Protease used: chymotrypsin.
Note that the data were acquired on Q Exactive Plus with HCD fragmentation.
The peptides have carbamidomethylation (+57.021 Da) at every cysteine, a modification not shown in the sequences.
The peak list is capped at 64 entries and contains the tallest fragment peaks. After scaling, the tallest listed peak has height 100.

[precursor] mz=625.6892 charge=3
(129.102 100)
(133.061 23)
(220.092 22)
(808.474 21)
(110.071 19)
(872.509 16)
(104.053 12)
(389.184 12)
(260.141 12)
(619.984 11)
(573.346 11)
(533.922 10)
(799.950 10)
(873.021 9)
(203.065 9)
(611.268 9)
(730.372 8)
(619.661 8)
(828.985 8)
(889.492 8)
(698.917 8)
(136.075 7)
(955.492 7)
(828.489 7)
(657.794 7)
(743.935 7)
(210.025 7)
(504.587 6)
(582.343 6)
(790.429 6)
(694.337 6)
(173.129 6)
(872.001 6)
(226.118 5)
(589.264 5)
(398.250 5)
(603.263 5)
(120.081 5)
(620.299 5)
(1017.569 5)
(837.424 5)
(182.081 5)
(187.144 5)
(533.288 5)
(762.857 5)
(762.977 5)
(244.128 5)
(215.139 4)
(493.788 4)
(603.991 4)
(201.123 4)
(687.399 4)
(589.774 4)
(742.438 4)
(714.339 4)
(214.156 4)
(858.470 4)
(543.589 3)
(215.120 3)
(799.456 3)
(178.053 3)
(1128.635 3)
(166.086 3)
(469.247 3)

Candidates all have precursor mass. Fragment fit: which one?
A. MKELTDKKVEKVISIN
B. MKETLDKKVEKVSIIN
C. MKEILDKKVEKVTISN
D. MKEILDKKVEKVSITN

C, that is, MKEILDKKVEKVTISN.

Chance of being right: 99%
Peak identities: imm(M) = 104.053, y1+ = 133.061, y2-NH3+ = 203.065, y2+ = 220.092, b2+ = 260.141, b3+ = 389.184, b8++ = 493.788, y5+ = 533.288, y10++ = 573.346, y12++ = 687.399, b6+ = 730.372, y13++ = 743.935, y7+ = 790.429, y14-H2O++ = 799.456, y14-NH3++ = 799.950, y14++ = 808.474, b14++ = 828.489, b14++ iso1 = 828.985, b7+ = 858.470, b15++ = 872.001, y15++ = 872.509, y8+ = 889.492